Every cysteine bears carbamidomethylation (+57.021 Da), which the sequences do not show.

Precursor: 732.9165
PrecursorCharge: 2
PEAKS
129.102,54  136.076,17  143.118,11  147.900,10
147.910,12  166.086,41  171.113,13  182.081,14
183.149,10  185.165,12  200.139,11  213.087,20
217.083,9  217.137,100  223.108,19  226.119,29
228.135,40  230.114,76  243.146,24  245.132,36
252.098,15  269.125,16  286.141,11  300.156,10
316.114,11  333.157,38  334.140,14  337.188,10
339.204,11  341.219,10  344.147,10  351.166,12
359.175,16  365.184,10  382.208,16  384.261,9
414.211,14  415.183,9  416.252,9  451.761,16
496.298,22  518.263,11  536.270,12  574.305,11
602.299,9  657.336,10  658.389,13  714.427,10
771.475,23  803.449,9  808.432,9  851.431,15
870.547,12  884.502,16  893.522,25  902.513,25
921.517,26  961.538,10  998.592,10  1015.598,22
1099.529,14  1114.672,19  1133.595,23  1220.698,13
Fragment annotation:
  166.09 y1+
  217.14 a2+
  223.11 y2+
  245.13 b2+
  333.16 y3-H2O+
  334.14 y3-NH3+
  341.22 int. IVQ
  351.17 y3+
  359.18 b3+
  416.25 int. STKV
  451.76 b8++
  574.31 b5+
  657.34 b6-H2O+
  658.39 y12-H2O++
  803.45 b7+
  884.50 b8-H2O+
  902.51 b8+
  961.54 y9-NH3+
  1015.60 b9+
  1114.67 b10+
  1220.70 y11+
Candidate sequences:
#1 MINKSTKVIVQGF, 99%
PTMs: none; Calculated monoisotopic mass: 1463.8170 Da; Intensity explained: 38%; Cleavages seen: 9 of 12; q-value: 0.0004; Species: Caenorhabditis elegans; Stretches of unproven order: M1-I2, K4-S5, T6-K7

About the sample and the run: The sample comes from Caenorhabditis elegans. The sample: strain: syp-4::ha(ie29); gfp::cosa-1(meIs8); genotype: HA-tagged SYP-4, GFP-tagged COSA-1; material: meiotic nuclei from germline; time: young adult (48 hours after L1); medium: peptone-enriched nematode growth medium with E. coli OP50; treatment: bait: anti-HA antibody (SYP-4::HA); extract: anti-HA immunoprecipitation, in-gel digestion. Peptides were generated by digestion with chymotrypsin.